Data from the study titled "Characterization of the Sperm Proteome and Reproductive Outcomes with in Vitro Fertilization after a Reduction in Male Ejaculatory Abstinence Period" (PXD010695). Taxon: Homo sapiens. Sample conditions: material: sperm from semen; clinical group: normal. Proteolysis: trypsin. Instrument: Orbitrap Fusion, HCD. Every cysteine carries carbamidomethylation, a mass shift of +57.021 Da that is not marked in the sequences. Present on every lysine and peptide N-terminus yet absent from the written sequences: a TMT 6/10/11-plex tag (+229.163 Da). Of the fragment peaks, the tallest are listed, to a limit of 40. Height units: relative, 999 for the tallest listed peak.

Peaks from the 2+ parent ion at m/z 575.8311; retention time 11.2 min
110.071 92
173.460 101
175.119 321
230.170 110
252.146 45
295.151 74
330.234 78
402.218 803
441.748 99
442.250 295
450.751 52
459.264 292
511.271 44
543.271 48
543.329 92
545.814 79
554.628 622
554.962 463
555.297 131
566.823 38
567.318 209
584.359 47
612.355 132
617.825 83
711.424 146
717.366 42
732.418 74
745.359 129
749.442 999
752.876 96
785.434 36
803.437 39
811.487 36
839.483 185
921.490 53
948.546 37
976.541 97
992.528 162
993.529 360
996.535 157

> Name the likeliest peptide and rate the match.
GDPIVQHR
Certainty: 98%

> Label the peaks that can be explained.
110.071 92 imm H
173.460 101 ?
175.119 321 y1
230.170 110 cleaved tag
252.146 45 ?
295.151 74 y2-NH3
330.234 78 ?
402.218 803 b2
441.748 99 ?
442.250 295 ?
450.751 52 ?
459.264 292 ?
511.271 44 ?
543.271 48 ?
543.329 92 ?
545.814 79 ?
554.628 622 ?
554.962 463 ?
555.297 131 ?
566.823 38 precursor-H2O++
567.318 209 precursor-NH3++
584.359 47 a4
612.355 132 b4
617.825 83 ?
711.424 146 b5
717.366 42 ?
732.418 74 y6-NH3
745.359 129 ?
749.442 999 y6
752.876 96 ?
785.434 36 ?
803.437 39 ?
811.487 36 a6
839.483 185 b6
921.490 53 ?
948.546 37 a7
976.541 97 b7
992.528 162 ?
993.529 360 ?
996.535 157 ?

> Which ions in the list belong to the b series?
b2, b4, b5, b6 and b7.

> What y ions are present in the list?
y1 and y6.

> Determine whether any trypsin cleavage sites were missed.
Count: 0.